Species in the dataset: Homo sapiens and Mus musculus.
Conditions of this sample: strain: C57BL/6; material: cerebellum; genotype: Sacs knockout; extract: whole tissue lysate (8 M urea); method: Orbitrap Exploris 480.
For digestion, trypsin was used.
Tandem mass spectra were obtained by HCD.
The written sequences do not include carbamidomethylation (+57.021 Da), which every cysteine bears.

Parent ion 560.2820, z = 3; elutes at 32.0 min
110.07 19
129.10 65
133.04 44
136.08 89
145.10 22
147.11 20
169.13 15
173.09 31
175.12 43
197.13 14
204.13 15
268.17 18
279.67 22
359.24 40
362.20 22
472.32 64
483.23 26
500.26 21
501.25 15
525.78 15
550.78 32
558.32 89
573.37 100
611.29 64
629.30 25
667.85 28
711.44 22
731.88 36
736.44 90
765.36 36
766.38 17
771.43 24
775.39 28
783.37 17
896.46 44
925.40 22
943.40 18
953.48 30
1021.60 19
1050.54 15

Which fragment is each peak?
133.04 (imm. C(cam)), 136.08 (imm. Y), 175.12 (y1), 359.24 (y3), 472.32 (y4), 483.23 (b4-H2O), 500.26 (internal-SQRQ), 501.25 (b4), 525.78 (y9(2+)), 573.37 (y5), 611.29 (b5-H2O), 629.30 (b5), 667.85 (y11(2+)), 731.88 (y12(2+)), 736.44 (y6), 765.36 (b7-H2O), 775.39 (y13(2+)), 783.37 (b7), 896.46 (y7), 925.40 (b8-H2O), 943.40 (b8), 953.48 (y8), 1050.54 (y9)

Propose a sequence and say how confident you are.
1. ESQRQPGCYTLALR	0.99
Probably co-isolated: ATLVKPTPVNVPVSQK (3+, m/z 560.00): 147.11 (y1), 173.09 (b2), 362.20 (y3), 558.32 (y5), 711.44 (b7), 771.43 (y7), 1021.60 (b10)